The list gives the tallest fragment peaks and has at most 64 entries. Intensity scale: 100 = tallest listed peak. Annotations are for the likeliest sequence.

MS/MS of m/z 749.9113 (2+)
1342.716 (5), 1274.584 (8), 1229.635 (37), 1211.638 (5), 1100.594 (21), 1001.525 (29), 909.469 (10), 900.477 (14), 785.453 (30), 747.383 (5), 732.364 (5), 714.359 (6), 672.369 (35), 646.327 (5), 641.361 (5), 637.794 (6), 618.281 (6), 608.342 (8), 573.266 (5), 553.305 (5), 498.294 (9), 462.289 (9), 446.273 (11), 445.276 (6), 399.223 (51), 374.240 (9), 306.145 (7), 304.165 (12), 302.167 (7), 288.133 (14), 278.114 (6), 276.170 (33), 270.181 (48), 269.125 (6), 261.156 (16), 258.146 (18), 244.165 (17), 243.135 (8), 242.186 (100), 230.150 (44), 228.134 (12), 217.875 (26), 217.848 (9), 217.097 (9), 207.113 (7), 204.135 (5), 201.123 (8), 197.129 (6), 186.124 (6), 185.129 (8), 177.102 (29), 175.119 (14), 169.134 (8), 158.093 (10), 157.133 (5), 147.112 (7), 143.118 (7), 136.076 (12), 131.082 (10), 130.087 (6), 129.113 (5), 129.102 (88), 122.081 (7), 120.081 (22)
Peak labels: 175.119 (y(1)), 276.170 (y(2)), 446.273 (y(4)), 672.369 (y(6)), 785.453 (y(7)), 900.477 (y(8)), 1001.525 (y(9)), 1100.594 (y(10)), 1229.635 (y(11)), 1342.716 (y(12)), 270.181 (b(2)), 399.223 (b(3)), 498.294 (b(4)), 714.359 (b(6)), 158.093 (y(1)-NH3), 1211.638 (y(11)-H2O), 129.102 (a(1)), 242.186 (a(2)), 201.123 (VT internal), 243.135 (LE internal), 129.113 (Imm-R)
Likeliest peptide: [+57.0215]-VLEVTDLPEGITR (moderate)
Observed mass: 1497.808 Da

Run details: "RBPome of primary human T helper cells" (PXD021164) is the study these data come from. The origin of the sample is Homo sapiens. Cleavage enzyme: trypsin. Mass spectrometer: Q Exactive HF. Fragmentation method: HCD.